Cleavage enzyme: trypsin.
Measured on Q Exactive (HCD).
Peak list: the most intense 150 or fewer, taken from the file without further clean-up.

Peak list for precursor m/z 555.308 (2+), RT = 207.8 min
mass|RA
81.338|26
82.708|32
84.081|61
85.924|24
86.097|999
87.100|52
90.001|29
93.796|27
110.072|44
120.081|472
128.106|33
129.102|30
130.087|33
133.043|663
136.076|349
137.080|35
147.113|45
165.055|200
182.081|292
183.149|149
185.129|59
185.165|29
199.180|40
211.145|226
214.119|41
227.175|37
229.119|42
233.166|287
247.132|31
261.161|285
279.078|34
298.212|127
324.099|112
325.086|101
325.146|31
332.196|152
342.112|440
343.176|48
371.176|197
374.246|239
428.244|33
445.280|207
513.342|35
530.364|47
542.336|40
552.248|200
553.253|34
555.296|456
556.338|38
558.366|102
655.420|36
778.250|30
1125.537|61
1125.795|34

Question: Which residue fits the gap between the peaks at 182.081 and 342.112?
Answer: Gap: 160.031 | Match: cysteine (C) with carbamidomethylation | Residue mass: 160.031

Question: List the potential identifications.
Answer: FLLALPLC[Carbamidomethyl]Y 99%

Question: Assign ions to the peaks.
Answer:
ion	m/z
y1	182.081
y2	342.112
y4	552.248
b2	261.161
b3	374.246
b4	445.280
b5	558.366
b6	655.420
y2-H2O	324.099
a2	233.166
int(LP-CO)	183.149
int(LA)	185.129
int(LL-CO)	199.180
int(LP)	211.145
int(LL)	227.175
int(LLA)	298.212
int(PLC[Carbamidomethyl])	371.176
imm L/I	86.097
imm F	120.081
imm C(cam)	133.043
imm Y	136.076
imm L/I isotope	87.100
imm Y isotope	137.080
y4 isotope	553.253

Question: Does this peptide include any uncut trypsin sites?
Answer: No, none.

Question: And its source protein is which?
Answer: Succinate dehydrogenase cytochrome b560 subunit, mitochondrial (SDHC, A0A674HU85), residues 539 to 547.

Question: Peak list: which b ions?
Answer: b2, b3, b4, b5 and b6.

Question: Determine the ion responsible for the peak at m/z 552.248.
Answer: The signal at m/z 552.248 is annotated y4: the last 4 residues (PLCY), charge 1+.